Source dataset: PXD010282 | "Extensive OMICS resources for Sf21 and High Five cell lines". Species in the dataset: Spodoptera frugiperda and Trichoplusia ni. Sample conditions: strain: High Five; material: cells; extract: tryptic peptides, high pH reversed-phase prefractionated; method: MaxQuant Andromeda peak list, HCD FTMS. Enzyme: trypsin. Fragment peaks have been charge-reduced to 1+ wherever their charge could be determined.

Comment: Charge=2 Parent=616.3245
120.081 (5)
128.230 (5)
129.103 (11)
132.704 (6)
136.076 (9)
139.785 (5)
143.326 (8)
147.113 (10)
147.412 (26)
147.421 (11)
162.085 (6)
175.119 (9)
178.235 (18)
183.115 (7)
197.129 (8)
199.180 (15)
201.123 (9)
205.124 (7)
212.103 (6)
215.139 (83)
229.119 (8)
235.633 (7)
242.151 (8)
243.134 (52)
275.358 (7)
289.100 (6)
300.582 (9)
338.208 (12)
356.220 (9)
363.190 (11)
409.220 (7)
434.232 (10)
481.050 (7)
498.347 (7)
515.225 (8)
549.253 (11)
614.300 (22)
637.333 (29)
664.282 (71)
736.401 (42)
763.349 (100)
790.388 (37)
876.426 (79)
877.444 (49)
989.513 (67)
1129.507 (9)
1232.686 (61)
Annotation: y1-18 (129.103) | y1 (147.113) | a2 (215.139) | b2 (243.134) | b3-18 (338.208) | b3 (356.220) | y3 (363.190) | y4 (434.232) | y5 (549.253) | y6 (664.282) | y7 (763.349) | y8 (876.426) | y9 (989.513)
Leading candidate: EIILVDDASEK
Certainty: confident, 99%
Mods: none
Calculated monoisotopic mass: 1230.6343 Da
Mass error: +0.1 ppm
Backbone bonds with an ion: 8 of 10
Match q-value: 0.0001